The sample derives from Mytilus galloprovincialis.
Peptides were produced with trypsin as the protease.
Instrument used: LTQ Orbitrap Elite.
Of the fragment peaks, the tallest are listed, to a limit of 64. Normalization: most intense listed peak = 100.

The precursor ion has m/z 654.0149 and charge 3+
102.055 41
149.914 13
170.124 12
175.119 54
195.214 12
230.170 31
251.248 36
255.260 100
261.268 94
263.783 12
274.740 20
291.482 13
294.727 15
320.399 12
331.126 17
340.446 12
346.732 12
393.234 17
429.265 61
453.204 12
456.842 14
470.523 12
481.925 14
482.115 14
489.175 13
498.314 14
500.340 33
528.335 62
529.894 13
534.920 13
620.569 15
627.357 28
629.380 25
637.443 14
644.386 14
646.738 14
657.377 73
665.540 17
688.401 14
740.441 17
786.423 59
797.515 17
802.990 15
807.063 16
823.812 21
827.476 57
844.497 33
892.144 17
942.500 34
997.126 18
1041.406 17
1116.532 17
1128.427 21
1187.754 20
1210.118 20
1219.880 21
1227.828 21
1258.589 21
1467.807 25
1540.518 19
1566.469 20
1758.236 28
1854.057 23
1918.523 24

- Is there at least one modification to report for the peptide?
  Yes, it carries a TMT 6/10/11-plex tag on the N-terminus.

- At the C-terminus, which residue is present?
  Residue: arginine (R).

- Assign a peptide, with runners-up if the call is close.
  * (+229.16)-AQVEESQDSIEALRR (prob. 99%)

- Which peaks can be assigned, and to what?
  175.119 y1, 644.386 y5, 844.497 y7, 429.265 b2, 528.335 b3, 657.377 b4, 786.423 b5, 1116.532 b8, 498.314 y4-NH3, 627.357 y5-NH3, 740.441 y6-NH3, 827.476 y7-NH3, 942.500 y8-NH3, 500.340 a3, 629.380 a4, 331.126 internal SQD, 102.055 imm. E, 230.170 tag ion